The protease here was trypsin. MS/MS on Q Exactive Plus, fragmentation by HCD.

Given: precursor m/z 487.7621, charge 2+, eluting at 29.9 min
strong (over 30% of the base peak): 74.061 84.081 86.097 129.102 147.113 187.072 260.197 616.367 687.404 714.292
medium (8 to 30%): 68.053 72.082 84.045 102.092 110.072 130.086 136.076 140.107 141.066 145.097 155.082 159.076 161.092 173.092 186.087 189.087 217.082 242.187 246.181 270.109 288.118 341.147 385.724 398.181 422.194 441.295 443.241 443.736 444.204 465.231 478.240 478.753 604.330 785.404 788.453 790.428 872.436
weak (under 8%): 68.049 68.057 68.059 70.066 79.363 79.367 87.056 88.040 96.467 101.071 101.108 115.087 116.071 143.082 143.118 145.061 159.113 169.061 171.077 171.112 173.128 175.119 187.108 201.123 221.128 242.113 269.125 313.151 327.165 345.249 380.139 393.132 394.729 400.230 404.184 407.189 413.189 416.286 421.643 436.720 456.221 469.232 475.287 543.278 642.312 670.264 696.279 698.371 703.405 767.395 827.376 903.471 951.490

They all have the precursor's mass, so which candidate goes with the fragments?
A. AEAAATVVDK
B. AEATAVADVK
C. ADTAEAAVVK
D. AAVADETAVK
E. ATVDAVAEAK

ADTAEAAVVK (C).

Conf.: confident, 99%
Fragment assignments:
- 72.082: V immonium
- 74.061: T immonium
- 84.045: E-H2O immonium
- 84.081: K-NH3 immonium
- 88.040: D immonium
- 101.108: K immonium
- 129.102: y1-H2O
- 130.086: y1-NH3
- 147.113: y1
- 159.076: a2
- 169.061: b2-H2O
- 187.072: b2
- 246.181: y2
- 270.109: b3-H2O
- 288.118: b3
- 341.147: b4-H2O
- 345.249: y3
- 385.724: y8-H2O++
- 394.729: y8++
- 416.286: y4
- 443.241: y9-H2O++
- 478.753: precursor-H2O++
- 616.367: y6
- 687.404: y7
- 788.453: y8
- 903.471: y9